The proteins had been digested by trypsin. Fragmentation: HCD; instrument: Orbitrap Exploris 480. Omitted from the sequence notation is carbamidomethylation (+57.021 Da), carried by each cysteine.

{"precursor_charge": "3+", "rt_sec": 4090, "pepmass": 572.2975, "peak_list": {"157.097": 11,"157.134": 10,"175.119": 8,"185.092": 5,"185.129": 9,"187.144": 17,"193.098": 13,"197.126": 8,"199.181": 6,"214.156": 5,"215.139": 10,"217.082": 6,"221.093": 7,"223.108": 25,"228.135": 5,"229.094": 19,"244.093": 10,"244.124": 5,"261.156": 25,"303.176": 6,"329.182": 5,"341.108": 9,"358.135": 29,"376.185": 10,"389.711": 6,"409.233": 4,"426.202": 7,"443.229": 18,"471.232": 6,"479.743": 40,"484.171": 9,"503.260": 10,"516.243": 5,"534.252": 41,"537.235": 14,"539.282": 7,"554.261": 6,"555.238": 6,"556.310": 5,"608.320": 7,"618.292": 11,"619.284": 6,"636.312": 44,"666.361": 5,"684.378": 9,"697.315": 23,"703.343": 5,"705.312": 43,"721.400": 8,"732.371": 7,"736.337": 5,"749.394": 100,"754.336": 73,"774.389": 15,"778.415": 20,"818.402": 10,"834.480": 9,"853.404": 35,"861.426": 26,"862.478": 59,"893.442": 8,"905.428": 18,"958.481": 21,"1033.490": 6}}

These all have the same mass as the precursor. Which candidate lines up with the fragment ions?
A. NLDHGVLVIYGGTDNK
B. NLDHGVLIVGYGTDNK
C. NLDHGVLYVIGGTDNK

Choice B, NLDHGVLIVGYGTDNK. The matched b and y ions number 8 for A, 10 for B and 7 for C.

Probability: 99%
Fragment ions:
- 157.097: int(GV)
- 193.098: int(GY-28)
- 217.082: int(TD)
- 221.093: int(GY)
- 228.135: b2
- 261.156: y2
- 376.185: y3
- 516.243: y5-18
- 534.252: y5
- 608.320: a6
- 619.284: b6-17
- 636.312: b6
- 697.315: y6
- 721.400: a7
- 732.371: b7-17
- 749.394: b7
- 754.336: y7
- 834.480: a8
- 853.404: y8
- 862.478: b8
Looks chimeric with: QISNLQQSISDAEQR [z=3] - y1 175.119, y2 303.176, b3 329.182, y4 503.260, b5 556.310, y6 705.312, y7 818.402, y8 905.428, y9 1033.490